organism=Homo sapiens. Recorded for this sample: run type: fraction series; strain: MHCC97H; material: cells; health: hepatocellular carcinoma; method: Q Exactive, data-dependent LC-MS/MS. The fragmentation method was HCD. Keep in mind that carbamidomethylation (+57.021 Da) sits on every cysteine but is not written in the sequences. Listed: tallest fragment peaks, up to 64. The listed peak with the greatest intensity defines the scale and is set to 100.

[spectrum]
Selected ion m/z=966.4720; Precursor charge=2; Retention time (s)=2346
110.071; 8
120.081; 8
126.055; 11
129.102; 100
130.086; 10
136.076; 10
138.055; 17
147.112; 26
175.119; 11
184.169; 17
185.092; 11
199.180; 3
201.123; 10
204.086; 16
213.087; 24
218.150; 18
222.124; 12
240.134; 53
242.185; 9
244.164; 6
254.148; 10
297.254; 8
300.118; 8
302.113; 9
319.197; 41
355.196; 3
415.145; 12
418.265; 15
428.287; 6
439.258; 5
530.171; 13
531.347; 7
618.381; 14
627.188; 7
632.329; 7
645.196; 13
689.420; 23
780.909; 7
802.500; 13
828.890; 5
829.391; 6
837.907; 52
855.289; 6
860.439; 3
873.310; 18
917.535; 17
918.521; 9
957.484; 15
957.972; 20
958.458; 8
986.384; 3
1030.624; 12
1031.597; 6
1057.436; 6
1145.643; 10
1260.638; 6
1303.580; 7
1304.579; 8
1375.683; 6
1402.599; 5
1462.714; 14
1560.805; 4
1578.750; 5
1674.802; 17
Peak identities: 147.112 = y1 +K, 218.150 = y2 +A, 319.197 = y3 +T, 418.265 = y4 +V, 531.347 = y5 +L, 618.381 = y6 +S, 689.420 = y7 +A, 802.500 = y8 +I, 917.535 = y9 +D, 1030.624 = y10 +L, 1145.643 = y11 +D, 1375.683 = y13 +DD, 1462.714 = y14 +S, 1674.802 = y16 +PD, 837.907 = y16(2+), 355.196 = b3 +EKP, 129.102 = y1-H2O, 130.086 = y1-NH3, 201.123 = y2-NH3, 828.890 = y16-H2O(2+), 829.391 = y16-NH3(2+), 240.134 = b2-H2O, 185.092 = PD-CO internal, 213.087 = PD internal, 300.118 = PDS internal, 415.145 = PDSD internal, 530.171 = PDSDD internal, 645.196 = PDSDDD internal
Proposed peptide: EKPDSDDDLDIASLVTAK
Match confidence: 0.99
Modifications: none | Molecular formula: C81H134N20O34 | Monoisotopic mass: 1930.9371 Da | Precursor mass error: -4.0 ppm | Intensity explained: 64% | Species: Homo sapiens | Observed mass: 1930.929 Da